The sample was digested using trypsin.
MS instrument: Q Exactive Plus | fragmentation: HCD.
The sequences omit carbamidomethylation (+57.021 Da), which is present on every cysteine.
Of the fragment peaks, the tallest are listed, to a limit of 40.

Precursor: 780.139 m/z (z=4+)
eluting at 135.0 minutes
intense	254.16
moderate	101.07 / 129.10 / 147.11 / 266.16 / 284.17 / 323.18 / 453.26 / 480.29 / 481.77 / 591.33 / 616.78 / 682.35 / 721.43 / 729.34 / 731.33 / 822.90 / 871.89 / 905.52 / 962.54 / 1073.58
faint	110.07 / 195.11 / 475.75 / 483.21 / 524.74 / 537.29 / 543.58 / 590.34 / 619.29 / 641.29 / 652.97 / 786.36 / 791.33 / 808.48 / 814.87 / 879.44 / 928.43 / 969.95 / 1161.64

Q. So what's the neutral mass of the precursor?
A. That works out to 3116.527 Da: (m/z − 1.00728) × 4.

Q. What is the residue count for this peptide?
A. 28 residues long.

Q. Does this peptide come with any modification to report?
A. Yes. On the peptide: phosphorylation on S3.

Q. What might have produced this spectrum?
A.
#1 RPS[+79.9663]CPLKEPSPQNGNITAQGPSIQPVHK (prob. 0.99)

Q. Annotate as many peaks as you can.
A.
  101.07 immonium Q
  110.07 immonium H
  129.10 y1-H2O
  147.11 y1
  254.16 b2
  266.16 y2-H2O
  284.17 y2
  323.18 b3-H3PO4
  453.26 y8 2+
  475.75 b8-H3PO4 2+
  480.29 y4
  481.77 y9 2+
  483.21 b4-H3PO4
  524.74 b8 2+
  537.29 y10-NH3 2+
  543.58 b14 3+
  591.33 y5-NH3
  616.78 b10 2+
  619.29 b16 3+
  652.97 b17 3+
  721.43 y6
  729.34 b12 2+
  786.36 b13 2+
  791.33 b6
  814.87 b14 2+
  822.90 b15-H3PO4 2+
  871.89 b15 2+
  879.44 b16-H3PO4 2+
  905.52 y8
  928.43 b16 2+
  962.54 y9
  969.95 b17-H2O 2+
  1073.58 y10-NH3
  1161.64 y11

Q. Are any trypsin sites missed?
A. The chain stayed uncut after K7, which makes 1.

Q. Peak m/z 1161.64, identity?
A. The ion y11 gives the peak at m/z 1161.64; it corresponds to the last 11 residues (AQGPSIQPVHK), charge 1+.

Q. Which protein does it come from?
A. Ras association domain-containing protein 4 (RASSF4, Q9H2L5), residues 89 to 116.